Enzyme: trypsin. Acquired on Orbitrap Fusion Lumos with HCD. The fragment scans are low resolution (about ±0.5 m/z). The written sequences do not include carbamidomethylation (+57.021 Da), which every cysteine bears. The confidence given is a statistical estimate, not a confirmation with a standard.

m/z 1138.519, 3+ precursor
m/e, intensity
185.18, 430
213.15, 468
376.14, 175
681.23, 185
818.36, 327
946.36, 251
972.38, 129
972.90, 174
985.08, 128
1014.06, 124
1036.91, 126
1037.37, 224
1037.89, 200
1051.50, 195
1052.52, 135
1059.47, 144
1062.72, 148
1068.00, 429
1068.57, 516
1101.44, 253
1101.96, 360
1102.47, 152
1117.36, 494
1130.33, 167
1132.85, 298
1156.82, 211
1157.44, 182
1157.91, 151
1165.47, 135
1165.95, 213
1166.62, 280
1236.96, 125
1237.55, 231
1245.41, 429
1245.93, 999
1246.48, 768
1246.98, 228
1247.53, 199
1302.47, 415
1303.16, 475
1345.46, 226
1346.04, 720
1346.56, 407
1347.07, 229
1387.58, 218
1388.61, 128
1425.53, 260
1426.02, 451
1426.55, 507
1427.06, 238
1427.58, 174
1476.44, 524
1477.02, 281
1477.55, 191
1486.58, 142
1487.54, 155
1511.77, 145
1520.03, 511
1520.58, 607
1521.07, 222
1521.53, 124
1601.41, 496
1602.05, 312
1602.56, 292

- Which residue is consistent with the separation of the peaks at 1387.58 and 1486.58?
  Here the gap is 99.00, a match for valine (V) with its residue mass of 99.07.

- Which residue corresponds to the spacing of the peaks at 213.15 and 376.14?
  Observed difference: 162.99. Matching residue: tyrosine (Y). Residue mass: 163.06.

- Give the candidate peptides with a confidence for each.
  LVYSTCSLCQEENEDVVQEALQHNSGTFR
Conf.: almost certain, 99%

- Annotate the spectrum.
  185.18,a2
213.15,b2
376.14,b3
681.23,y6
818.36,y7
946.36,y8
972.90,y17^2
1014.06,b17^2
1037.37,y18^2
1059.47,y9
1068.00,y27^3
1101.96,y19^2
1130.33,y10
1132.85,prec-H2O^3
1165.95,y20^2
1245.93,y21^2
1302.47,y22^2
1346.04,y23^2
1387.58,y12
1388.61,y12 M+1
1426.02,y24^2
1476.44,y25^2
1486.58,y13
1520.03,y26^2
1601.41,y27^2

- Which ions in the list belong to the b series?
  b2, b3 and b17.

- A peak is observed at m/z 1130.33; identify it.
  m/z 1130.33 = y10; the last 10 residues (ALQHNSGTFR), charge 1+.